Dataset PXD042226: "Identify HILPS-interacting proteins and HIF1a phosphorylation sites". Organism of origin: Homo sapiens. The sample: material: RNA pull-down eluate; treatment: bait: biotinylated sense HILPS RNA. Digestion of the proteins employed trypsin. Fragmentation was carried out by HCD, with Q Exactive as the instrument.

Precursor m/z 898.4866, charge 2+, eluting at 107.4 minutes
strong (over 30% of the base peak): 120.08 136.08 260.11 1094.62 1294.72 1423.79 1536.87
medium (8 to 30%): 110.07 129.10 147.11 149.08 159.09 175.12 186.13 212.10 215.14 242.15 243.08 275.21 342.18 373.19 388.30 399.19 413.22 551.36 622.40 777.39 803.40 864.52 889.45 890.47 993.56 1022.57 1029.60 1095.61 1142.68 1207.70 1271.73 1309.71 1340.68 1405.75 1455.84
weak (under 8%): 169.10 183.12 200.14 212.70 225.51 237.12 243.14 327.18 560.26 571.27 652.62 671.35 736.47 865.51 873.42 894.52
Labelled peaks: 147.11 -> y1+, 275.21 -> y2+, 388.30 -> y3+, 551.36 -> y4+, 622.40 -> y5+, 864.52 -> y7+, 993.56 -> y8+, 1094.62 -> y9+, 1207.70 -> y10+, 1294.72 -> y11+, 1423.79 -> y12+, 1536.87 -> y13+, 260.11 -> b2+, 373.19 -> b3+, 803.40 -> b7+, 129.10 -> y1-H2O+, 1405.75 -> y12-H2O+, 243.08 -> b2-NH3+, 571.27 -> b5-H2O+, 215.14 -> LT internal, 242.15 -> QI internal, 243.14 -> IE internal, 136.08 -> immonium Y
Possible identities:
1) MQIESLTEELAYLKK - 99%
Modifications: none | Monoisotopic mass: 1794.9437 Da | Precursor mass error: +8.3 ppm | Bonds covered: 12 of 14 | Source protein: Keratin, type I cytoskeletal 10 (KRT10, P13645) | Neutral mass: 1794.959 Da